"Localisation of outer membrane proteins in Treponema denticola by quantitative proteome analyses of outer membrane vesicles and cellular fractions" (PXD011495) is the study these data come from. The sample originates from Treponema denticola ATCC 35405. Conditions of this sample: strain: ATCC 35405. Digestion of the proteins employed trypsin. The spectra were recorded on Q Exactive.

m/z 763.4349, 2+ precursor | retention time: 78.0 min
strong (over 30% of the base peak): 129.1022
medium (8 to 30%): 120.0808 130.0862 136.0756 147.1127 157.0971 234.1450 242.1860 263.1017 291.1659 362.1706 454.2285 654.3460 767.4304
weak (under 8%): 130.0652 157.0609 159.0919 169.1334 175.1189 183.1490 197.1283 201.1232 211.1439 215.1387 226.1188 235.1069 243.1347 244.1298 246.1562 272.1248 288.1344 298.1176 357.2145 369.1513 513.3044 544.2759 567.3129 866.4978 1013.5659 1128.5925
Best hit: GVLKDFVLSLYGSK
ID confidence: 99%
PTMs: none
Molecular formula: C72H116N16O20
Matched intensity: 78%
Protein: TldD/PmbA family protein (TDE_1292, Q73N63)
Residues: 309-322
Species: Treponema denticola
Residues whose order the peaks leave open: G1-V2, L3-K4
Ion assignments: 129.1022 a2; 136.0756 Imm-Y; 454.2285 y4; 291.1659 y3; 120.0808 Imm-F; 147.1127 y1; 242.1860 a3; 157.0971 b2; 362.1706 int. DFV; 654.3460 y6; 234.1450 y2; 130.0862 y1-17; 767.4304 y7; 263.1017 int. DF; 1128.5925 y10; 567.3129 y5; 201.1232 int. LS; 244.1298 int. KD; 235.1069 int. DF-28; 357.2145 int. LKD; 866.4978 y8; 1013.5659 y9; 513.3044 b5